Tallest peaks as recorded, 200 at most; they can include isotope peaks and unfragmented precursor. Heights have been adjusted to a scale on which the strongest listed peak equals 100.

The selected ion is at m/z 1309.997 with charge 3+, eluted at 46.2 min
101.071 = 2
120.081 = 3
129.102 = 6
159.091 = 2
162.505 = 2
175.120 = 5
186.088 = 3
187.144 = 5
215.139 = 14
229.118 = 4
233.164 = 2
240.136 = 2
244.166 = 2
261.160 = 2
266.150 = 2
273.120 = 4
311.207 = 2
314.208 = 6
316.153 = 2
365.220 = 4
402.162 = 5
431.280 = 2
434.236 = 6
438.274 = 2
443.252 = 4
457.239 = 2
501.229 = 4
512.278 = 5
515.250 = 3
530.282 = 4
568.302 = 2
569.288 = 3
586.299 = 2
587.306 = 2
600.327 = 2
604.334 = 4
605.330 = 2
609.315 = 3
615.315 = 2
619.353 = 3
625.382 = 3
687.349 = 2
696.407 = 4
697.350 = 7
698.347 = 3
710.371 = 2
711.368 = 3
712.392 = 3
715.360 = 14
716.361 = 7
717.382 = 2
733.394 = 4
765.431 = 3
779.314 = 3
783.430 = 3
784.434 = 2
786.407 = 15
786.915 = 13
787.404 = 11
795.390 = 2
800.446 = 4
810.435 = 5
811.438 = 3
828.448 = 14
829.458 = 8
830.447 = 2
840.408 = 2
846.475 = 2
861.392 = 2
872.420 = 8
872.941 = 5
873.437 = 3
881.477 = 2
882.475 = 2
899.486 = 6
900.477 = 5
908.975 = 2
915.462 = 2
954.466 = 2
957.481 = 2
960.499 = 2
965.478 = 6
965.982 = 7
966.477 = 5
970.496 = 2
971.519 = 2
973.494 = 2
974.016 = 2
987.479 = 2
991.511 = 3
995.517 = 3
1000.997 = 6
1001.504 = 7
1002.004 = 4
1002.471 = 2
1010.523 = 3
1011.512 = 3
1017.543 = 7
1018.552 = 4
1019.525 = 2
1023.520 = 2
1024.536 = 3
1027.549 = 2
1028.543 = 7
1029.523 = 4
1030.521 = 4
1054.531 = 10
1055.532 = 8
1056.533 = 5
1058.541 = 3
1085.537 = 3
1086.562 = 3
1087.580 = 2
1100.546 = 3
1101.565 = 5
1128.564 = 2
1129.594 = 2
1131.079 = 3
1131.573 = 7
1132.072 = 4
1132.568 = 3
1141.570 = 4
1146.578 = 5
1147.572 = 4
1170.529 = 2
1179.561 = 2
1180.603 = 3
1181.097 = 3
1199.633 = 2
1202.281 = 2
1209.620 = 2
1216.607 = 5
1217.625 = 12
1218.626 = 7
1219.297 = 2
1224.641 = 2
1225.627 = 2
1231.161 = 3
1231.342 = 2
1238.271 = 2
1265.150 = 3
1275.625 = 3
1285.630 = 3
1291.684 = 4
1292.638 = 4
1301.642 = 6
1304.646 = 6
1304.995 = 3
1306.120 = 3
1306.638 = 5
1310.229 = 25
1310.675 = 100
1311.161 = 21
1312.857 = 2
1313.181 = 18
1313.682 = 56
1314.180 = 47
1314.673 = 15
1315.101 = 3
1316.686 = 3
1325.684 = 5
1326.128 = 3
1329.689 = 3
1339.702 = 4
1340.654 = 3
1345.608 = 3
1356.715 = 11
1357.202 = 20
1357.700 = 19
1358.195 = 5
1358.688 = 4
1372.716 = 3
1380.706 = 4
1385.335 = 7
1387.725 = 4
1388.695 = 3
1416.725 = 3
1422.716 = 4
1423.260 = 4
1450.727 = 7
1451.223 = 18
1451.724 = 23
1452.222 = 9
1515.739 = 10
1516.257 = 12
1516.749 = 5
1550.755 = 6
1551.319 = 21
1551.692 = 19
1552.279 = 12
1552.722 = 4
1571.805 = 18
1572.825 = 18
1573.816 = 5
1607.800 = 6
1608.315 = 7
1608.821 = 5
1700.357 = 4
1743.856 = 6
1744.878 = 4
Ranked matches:
1. TLVESGQIAEGMSPPAVFLAWGDPSAVAEGNLNGKSATR | almost certain
Elemental formula: C171H271N47O57S; Calculated mass: 3926.9473 Da; Explained intensity: 47%; Bonds covered: 28 of 38; Protein match: Uncharacterized protein (CXT95_07790, A0A2N8ITX9); Location: 46-84; Neutral mass: 3926.969 Da
Peaks accounted for: 101.071 = immonium Q | 120.081 = immonium F | 159.091 = immonium W | 175.120 = y1 | 186.088 = GQ internal | 187.144 = a2 | 215.139 = b2 | 229.118 = VE internal | 233.164 = FL-CO internal | 261.160 = FL internal | 266.150 = PPA internal | 273.120 = SGQ internal | 314.208 = b3 | 316.153 = VES internal | 365.220 = PPAV internal | 402.162 = ESGQ internal | 434.236 = y4 | 443.252 = b4 | 512.278 = b5-H2O | 530.282 = b5 | 569.288 = b6-H2O | 587.306 = b6 | 609.315 = y12 2+ | 619.353 = y6 | 697.350 = b7-H2O | 715.360 = b7 | 716.361 = b7 M+1 | 733.394 = y7 | 786.407 = y16 2+ | 786.915 = y16 2+ M+1 | 810.435 = b8-H2O | 811.438 = b8-H2O M+1 | 828.448 = b8 | 829.458 = b8 M+1 | 846.475 = y8 | 872.420 = y18 2+ | 881.477 = b9-H2O | 882.475 = b9-NH3 | 899.486 = b9 | 965.478 = y19 2+ | 965.982 = y19 2+ M+1 | 966.477 = y19 2+ M+2 | 1000.997 = y20 2+ | 1001.504 = y20 2+ M+1 | 1002.004 = y20 2+ M+2 | 1010.523 = b10-H2O | 1011.512 = b10-NH3 | 1017.543 = y10 | 1018.552 = y10 M+1 | 1028.543 = b10 | 1085.537 = b11 | 1128.564 = y11-H2O | 1131.079 = y22 2+ | 1146.578 = y11 | 1147.572 = y11 M+1 | 1180.603 = y23 2+ | 1181.097 = y23 2+ M+1 | 1199.633 = y12-H2O | 1216.607 = b12 | 1217.625 = y12 | 1218.626 = y12 M+1 | 1285.630 = b13-H2O | 1304.646 = y26-NH3 2+ | 1313.181 = y26 2+ | 1313.682 = y26 2+ M+1 | 1314.180 = y26 2+ M+2 | 1314.673 = y26 2+ M+3 | 1316.686 = y13 | 1356.715 = y27 2+ | 1387.725 = y14 | 1450.727 = y29 2+ | 1451.223 = y29 2+ M+1 | 1451.724 = y29 2+ M+2 | 1452.222 = y29 2+ M+3 | 1550.755 = y31 2+ | 1571.805 = y16 | 1743.856 = y18

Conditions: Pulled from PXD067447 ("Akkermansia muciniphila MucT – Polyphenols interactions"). Sample organism: Akkermansia muciniphila ATCC BAA-835. The peptides result from digestion with trypsin. Acquisition: HCD on Orbitrap Exploris 480.